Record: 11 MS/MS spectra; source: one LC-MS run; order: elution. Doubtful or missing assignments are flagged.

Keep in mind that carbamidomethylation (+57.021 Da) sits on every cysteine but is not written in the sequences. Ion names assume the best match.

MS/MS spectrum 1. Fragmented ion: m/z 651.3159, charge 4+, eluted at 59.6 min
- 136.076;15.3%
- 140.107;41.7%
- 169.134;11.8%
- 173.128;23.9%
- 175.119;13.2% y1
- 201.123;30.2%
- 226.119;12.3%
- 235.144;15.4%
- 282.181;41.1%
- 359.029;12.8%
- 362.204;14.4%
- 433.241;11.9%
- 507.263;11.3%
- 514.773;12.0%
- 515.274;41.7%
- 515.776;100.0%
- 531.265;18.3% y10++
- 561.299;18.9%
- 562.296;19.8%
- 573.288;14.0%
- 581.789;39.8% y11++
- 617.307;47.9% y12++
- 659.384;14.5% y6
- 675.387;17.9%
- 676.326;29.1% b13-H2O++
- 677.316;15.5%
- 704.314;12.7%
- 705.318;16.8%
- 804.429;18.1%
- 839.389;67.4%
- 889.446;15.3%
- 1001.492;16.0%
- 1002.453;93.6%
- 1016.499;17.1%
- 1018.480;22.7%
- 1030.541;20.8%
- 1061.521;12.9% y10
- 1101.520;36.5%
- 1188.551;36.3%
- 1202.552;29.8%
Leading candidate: LMELHGEGSSSGK(+56.03)ATGDETGAKVER
Confidence: 0.30
Other possibilities: none in contention

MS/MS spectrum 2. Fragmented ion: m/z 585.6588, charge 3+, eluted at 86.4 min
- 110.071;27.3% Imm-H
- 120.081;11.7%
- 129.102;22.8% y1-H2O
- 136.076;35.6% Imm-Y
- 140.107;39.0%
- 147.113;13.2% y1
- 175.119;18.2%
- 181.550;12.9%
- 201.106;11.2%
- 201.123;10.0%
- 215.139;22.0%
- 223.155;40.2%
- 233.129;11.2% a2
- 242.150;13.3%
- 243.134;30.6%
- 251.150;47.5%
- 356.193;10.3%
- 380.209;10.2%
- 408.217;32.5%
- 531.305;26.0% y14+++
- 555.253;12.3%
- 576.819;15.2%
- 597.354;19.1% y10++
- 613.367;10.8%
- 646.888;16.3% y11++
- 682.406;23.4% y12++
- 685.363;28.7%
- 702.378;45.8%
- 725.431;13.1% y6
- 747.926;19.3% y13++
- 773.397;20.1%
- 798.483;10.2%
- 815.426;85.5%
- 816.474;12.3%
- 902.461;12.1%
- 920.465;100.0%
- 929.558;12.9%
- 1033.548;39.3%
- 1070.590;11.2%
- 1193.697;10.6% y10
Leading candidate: YPMAVGLNK(+56.03)GHK(+56.03)VTK
Confidence: 0.40
Other possibilities: none in contention

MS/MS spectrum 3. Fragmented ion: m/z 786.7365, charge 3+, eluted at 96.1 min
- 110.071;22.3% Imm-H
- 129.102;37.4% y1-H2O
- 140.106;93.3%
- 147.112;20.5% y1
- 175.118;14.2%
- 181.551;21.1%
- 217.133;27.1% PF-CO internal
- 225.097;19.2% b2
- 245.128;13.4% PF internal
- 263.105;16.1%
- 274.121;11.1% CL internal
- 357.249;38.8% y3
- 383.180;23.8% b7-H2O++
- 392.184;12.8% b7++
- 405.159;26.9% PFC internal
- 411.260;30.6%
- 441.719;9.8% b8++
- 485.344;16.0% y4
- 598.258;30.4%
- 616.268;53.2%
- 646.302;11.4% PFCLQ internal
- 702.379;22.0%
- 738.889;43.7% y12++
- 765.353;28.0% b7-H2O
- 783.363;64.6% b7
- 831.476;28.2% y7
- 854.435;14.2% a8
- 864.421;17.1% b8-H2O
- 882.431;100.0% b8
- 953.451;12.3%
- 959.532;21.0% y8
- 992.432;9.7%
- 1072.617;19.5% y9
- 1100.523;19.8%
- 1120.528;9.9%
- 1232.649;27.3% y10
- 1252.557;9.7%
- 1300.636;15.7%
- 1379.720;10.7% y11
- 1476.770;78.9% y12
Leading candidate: HSTGDTK(+56.03)VPFCLQSCVKPLK
Confidence: 0.90
Other possibilities: none in contention

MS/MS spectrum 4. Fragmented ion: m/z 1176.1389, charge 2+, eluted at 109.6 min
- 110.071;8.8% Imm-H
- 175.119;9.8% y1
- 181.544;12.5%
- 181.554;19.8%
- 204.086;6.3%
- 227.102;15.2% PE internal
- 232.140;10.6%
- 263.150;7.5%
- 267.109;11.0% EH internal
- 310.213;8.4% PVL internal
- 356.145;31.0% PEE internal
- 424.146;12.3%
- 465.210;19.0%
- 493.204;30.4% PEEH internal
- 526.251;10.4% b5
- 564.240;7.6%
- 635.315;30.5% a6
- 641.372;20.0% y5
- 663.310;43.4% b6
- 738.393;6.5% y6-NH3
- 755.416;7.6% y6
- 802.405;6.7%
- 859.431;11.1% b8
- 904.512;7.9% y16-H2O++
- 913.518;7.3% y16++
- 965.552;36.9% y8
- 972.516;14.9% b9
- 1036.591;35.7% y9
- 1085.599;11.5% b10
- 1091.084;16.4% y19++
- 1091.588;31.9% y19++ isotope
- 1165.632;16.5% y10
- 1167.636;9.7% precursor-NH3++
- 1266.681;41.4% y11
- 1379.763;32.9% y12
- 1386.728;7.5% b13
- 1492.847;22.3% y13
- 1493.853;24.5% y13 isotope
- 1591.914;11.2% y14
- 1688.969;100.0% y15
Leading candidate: VAPEEHPVLLTEAPLNPK(+56.03)ANR
Confidence: 0.85
Other possibilities: none in contention

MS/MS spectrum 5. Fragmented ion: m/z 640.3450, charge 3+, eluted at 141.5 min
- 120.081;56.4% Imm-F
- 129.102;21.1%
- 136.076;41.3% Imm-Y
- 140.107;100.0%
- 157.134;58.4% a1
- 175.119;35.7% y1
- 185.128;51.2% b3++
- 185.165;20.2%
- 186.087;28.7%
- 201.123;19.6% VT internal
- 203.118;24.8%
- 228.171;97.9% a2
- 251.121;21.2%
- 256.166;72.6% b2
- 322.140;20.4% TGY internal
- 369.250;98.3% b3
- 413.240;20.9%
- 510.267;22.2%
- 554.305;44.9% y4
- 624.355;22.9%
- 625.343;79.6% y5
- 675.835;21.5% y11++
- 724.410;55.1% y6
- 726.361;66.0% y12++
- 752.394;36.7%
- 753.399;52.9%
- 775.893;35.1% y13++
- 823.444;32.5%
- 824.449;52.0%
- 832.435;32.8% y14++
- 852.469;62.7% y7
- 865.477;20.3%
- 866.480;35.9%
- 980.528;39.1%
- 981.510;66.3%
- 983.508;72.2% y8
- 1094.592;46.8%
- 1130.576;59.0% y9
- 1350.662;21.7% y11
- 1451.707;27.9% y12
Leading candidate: K(+56.03)ALVTGYFMQVAHLER
Confidence: 0.60
Other possibilities: (+56.03)-KALVTGYFMQVAHLER, 0.30
The doubt is over which residue is modified.

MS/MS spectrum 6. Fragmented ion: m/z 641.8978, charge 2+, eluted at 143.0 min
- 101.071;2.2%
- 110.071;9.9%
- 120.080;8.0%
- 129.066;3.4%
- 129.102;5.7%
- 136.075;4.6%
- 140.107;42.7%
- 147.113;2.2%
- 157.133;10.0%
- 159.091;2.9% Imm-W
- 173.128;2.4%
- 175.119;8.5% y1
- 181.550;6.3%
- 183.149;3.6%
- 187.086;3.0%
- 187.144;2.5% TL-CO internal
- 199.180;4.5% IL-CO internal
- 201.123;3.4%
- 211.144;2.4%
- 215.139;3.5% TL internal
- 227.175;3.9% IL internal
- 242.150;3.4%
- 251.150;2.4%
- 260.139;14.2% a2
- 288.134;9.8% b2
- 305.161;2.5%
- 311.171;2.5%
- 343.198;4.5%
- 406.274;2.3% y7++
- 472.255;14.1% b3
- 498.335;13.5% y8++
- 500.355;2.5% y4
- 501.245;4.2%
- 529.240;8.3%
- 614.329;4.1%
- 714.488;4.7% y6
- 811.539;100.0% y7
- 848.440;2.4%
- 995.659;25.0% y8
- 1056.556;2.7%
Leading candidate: TWK(+56.03)PTLVILR
Confidence: 0.90
Other possibilities: none in contention

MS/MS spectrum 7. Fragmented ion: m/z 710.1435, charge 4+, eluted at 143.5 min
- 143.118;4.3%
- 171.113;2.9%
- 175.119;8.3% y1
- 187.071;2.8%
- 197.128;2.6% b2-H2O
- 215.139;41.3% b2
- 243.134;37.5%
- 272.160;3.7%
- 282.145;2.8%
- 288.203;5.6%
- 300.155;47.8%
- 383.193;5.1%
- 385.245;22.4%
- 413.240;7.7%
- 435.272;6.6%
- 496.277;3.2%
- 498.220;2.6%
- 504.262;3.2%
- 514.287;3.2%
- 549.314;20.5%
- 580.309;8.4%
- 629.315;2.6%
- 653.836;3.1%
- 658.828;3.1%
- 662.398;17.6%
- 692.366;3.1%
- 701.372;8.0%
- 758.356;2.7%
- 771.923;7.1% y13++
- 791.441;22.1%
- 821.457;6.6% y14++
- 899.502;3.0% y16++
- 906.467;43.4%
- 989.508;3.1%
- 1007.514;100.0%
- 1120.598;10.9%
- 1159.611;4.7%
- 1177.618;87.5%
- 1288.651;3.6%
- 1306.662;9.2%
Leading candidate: LTVNEAVK(+56.03)EGVVGPELHHK(+56.03)LLSAER
Confidence: 0.35
Other possibilities: none in contention

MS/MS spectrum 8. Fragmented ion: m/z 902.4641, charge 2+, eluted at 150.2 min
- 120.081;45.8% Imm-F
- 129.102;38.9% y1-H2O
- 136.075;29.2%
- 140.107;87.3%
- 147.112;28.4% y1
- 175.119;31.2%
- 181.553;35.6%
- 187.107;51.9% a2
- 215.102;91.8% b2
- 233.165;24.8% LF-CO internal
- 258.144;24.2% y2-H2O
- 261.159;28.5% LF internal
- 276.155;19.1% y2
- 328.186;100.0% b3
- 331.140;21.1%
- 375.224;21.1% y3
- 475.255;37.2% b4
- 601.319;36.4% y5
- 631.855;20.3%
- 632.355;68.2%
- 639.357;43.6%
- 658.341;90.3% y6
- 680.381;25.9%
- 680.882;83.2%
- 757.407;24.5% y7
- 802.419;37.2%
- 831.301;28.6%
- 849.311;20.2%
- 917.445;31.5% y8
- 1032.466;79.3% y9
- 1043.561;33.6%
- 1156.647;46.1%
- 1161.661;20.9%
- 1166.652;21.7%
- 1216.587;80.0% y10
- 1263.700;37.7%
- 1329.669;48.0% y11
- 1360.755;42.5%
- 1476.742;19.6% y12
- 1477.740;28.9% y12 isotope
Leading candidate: DVLFLK(+56.03)DCVGPEVEK
Confidence: 0.90
Other possibilities: none in contention

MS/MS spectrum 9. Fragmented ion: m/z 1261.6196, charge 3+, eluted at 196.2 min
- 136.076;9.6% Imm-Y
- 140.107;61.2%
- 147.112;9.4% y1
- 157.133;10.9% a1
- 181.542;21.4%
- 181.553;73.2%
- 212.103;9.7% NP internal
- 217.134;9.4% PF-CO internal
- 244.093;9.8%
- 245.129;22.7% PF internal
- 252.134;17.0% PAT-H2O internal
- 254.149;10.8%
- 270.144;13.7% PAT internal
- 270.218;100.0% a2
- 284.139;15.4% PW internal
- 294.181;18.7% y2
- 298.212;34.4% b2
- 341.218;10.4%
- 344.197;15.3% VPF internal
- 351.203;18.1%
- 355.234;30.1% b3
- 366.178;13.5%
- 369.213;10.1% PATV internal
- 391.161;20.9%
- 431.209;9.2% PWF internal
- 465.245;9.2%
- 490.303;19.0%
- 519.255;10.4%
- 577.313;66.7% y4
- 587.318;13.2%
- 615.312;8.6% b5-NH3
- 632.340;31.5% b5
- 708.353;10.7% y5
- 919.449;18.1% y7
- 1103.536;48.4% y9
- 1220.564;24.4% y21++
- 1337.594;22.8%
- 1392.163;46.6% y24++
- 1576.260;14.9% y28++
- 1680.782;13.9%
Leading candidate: K(+56.03)IGYNPATVPFVPISGWHGDNMLEPSPNMPWFK
Confidence: 0.40
Other possibilities: none in contention

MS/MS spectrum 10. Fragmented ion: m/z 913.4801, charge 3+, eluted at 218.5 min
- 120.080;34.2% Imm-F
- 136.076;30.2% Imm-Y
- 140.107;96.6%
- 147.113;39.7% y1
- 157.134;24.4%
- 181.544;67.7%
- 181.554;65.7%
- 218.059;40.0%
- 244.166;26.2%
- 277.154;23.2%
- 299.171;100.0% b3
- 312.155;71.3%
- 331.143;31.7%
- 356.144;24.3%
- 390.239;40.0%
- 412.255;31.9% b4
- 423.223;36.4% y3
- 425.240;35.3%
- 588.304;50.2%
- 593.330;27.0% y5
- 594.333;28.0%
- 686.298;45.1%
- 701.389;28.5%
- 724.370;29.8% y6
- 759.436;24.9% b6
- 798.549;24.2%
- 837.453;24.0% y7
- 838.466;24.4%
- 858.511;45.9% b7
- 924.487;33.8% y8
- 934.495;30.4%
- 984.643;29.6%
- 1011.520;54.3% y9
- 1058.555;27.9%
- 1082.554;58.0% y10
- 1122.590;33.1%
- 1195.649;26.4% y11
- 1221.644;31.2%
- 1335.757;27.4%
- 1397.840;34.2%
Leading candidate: GGK(+56.03)IYK(+56.03)VPSTEAEALASSLMGLFEK
Confidence: 0.90
Other possibilities: none in contention

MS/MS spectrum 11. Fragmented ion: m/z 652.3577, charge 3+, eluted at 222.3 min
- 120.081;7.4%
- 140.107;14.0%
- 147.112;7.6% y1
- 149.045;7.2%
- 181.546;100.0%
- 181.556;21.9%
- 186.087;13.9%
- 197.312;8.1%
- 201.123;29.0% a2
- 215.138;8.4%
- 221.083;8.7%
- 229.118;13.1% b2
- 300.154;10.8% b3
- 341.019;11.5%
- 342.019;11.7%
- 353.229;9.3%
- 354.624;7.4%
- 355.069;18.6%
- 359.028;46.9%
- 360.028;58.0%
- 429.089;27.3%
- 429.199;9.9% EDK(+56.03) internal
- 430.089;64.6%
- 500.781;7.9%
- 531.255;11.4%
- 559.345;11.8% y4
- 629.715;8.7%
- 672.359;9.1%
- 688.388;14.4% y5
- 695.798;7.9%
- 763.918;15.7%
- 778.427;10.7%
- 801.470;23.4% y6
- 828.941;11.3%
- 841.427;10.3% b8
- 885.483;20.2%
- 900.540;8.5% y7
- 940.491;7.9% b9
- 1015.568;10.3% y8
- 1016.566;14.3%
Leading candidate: DLADELALVDVIEDK(+56.03)LK
Confidence: 0.85
Other possibilities: none in contention

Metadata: Organisms in this study: Escherichia coli and Homo sapiens. Live, formaldehyde-fixed or fixed+permeabilized A549 cells labeled with 1 mM NHS ester for 30 min, Tris-quenched, formaldehyde reversed by boiling, SP3 cleanup, trypsin digest, C18 ZipTip; nanoLC C18 50 cm, Orbitrap Eclipse DDA stepped HCD. Recorded for this sample: strain: A549; material: cells; treatment: 4% formaldehyde fixation; dose: 1 mM labeling reagent; time: 30 min labeling; medium: Ham's F-12K with 10% FBS. The protein sample was treated with trypsin for digestion. Mass spectrometer: Orbitrap Eclipse. Fragmentation method: HCD.